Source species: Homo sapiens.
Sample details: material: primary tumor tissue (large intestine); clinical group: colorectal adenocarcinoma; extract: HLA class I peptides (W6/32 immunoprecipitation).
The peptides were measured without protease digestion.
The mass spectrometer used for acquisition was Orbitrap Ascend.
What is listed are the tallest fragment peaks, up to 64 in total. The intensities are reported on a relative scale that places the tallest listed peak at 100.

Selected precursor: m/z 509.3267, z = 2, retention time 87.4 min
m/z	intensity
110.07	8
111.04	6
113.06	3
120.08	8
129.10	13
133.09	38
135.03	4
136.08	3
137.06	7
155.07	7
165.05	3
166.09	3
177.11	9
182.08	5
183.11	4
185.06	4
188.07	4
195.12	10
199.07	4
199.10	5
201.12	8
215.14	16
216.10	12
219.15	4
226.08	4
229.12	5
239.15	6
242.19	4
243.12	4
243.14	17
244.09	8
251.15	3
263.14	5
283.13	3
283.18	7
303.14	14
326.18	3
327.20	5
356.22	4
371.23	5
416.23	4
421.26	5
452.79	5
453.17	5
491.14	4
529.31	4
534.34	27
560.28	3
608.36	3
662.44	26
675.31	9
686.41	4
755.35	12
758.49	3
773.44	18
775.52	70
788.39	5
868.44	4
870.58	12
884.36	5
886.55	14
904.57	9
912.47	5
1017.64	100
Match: IELKLVRF (confident)
Modifications: none
Calculated monoisotopic mass: 1016.6383 Da
Bond coverage: 6 of 7
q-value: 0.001
Organism: Homo sapiens
Neutral mass: 1016.639 Da
Ions assigned:
  120.08 immonium F
  166.09 y1
  215.14 a2
  243.14 b2
  356.22 b3
  371.23 int ELK
  421.26 y3
  452.79 y7++
  534.34 y4
  662.44 y5
  758.49 y6-NH3
  775.52 y6
  886.55 y7-H2O
  904.57 y7
  1017.64 precursor